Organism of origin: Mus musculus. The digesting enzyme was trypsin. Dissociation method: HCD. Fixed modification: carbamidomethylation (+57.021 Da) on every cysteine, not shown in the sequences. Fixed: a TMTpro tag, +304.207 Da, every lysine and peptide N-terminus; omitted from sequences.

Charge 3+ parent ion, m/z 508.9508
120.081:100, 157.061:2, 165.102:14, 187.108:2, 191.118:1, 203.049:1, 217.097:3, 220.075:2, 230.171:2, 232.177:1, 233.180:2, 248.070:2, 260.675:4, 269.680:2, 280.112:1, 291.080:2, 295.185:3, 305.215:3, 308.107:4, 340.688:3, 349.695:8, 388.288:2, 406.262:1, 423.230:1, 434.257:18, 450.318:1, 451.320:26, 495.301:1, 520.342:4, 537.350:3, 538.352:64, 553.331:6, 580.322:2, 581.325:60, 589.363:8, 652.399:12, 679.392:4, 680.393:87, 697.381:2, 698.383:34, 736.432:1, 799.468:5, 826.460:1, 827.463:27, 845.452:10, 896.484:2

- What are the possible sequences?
  EFVFCSK
How sure: firm

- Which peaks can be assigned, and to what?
  m/z 451.320: y_1
m/z 538.352: y_2
m/z 269.680: y_2²⁺
m/z 698.383: y_3
m/z 349.695: y_3²⁺
m/z 845.452: y_4
m/z 423.230: y_4²⁺
m/z 434.257: b_1
m/z 581.325: b_2
m/z 680.393: b_3
m/z 827.463: b_4
m/z 520.342: y_2-H2O
m/z 260.675: y_2-H2O²⁺
m/z 340.688: y_3-H2O²⁺
m/z 406.262: a_1
m/z 553.331: a_2
m/z 652.399: a_3
m/z 799.468: a_4
m/z 220.075: internal CS-CO
m/z 248.070: internal CS
m/z 280.112: internal FC-CO
m/z 308.107: internal FC
m/z 120.081: imm. F
m/z 305.215: cleaved tag

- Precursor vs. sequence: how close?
  The calculated m/z equals 508.9507; accordingly, the error equals +0.2 ppm.

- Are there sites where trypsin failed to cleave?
  The peptide contains none.